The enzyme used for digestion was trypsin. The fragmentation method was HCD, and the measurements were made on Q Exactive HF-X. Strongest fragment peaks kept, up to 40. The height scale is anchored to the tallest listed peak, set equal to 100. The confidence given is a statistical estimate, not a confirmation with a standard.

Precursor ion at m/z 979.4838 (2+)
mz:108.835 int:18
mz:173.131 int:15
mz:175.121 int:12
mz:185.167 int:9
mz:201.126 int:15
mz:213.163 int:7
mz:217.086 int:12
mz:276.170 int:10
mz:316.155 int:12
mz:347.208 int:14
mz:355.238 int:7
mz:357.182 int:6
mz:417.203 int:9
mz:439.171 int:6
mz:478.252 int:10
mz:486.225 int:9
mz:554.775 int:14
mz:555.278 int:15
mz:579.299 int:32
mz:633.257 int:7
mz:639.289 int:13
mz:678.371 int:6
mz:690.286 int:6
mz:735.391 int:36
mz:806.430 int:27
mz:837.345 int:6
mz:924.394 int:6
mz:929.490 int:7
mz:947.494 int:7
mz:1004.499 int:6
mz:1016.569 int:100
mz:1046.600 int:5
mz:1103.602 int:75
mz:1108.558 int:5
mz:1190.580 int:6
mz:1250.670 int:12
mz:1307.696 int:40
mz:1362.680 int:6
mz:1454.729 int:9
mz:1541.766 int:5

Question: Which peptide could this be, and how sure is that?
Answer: SLDTSM(+15.99)GFSPLAGVTMATR
How sure: almost certain, 99%
Other possibilities: none in contention

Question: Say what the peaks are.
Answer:
- 1016.569: y10
- 1103.602: y11
- 1307.696: y13
- 735.391: y7
- 579.299: y5
- 806.430: y8
- 173.131: a2
- 201.126: b2
- 347.208: y3
- 217.086: DT internal
- 175.121: y1
- 1250.670: y12
- 316.155: b3
- 276.170: y2
- 478.252: y4
- 1454.729: y14
- 486.225: b5-H2O
- 417.203: b4
- 633.257: b6-H2O
- 439.171: SM(+15.99)GF internal
- 678.371: y6
- 690.286: b7-H2O
- 924.394: b9-H2O
- 1541.766: y15

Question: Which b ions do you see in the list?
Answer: b2, b3 and b4.

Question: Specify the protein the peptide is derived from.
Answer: Acetate kinase (ackA, A0AB35FXS6, Leuconostoc gelidum), residues 244 to 262; number of other genes with the same peptide: 1.

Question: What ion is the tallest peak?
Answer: What appears at m/z 1016.569 is y10, namely the last 10 residues (PLAGVTMATR), charge 1+.